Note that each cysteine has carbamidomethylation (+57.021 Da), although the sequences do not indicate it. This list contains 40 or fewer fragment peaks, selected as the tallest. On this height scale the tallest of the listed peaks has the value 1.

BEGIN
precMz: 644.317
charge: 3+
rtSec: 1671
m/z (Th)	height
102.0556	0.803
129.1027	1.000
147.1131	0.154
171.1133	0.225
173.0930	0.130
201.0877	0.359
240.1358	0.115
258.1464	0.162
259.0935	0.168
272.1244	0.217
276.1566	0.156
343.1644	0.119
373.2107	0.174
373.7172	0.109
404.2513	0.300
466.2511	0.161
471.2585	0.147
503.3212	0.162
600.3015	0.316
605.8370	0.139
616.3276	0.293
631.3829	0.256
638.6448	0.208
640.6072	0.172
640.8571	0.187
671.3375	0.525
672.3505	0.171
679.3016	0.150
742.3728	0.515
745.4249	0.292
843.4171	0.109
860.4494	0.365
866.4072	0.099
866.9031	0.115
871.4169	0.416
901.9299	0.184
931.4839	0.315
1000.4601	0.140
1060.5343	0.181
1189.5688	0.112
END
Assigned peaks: {"147.11": "y(1)+ +K", "276.16": "y(2)+ +E", "404.25": "y(3)+ +K", "503.32": "y(4)+ +V", "631.38": "y(6)+ +GA", "745.42": "y(7)+ +N", "373.21": "y(7)++", "860.45": "y(8)+ +D", "931.48": "y(9)+ +A", "466.25": "y(9)++", "1060.53": "y(10)+ +E", "1189.57": "y(11)+ +E", "866.41": "y(17)++", "901.93": "y(18)++ +A", "471.26": "b(5)+", "600.30": "b(6)+ +E", "671.34": "b(7)+ +A", "742.37": "b(8)+ +A", "871.42": "b(9)+ +E", "1000.46": "b(10)+ +E", "679.30": "b(14)++", "129.10": "y(1)-H2O+", "258.15": "y(2)-H2O+", "843.42": "y(8)-NH3+", "638.64": "precursor-NH3+++", "171.11": "internal AV", "173.09": "internal AE-CO", "201.09": "internal AE", "259.09": "internal EE", "272.12": "internal AEA", "343.16": "internal AEAA", "102.06": "imm. E", "866.90": "y(17)++ M+1"}
Possible peptides:
#1 KAEAAEAAEEADNGAVKEK - very strong
Elemental formula: C79H131N23O33; Bond coverage: 16 of 18; Protein: Nop domain-containing protein (AXG93_3105s1200, A0A176WKQ4); Position in protein: 606-624; Neutral mass: 1929.929 Da; Residues whose order the peaks leave open: E3-A5

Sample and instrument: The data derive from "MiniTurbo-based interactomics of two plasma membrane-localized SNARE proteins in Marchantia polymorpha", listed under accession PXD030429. The sample comes from Marchantia polymorpha. Proteins were digested with trypsin. Fragmentation: HCD; instrument: Q Exactive.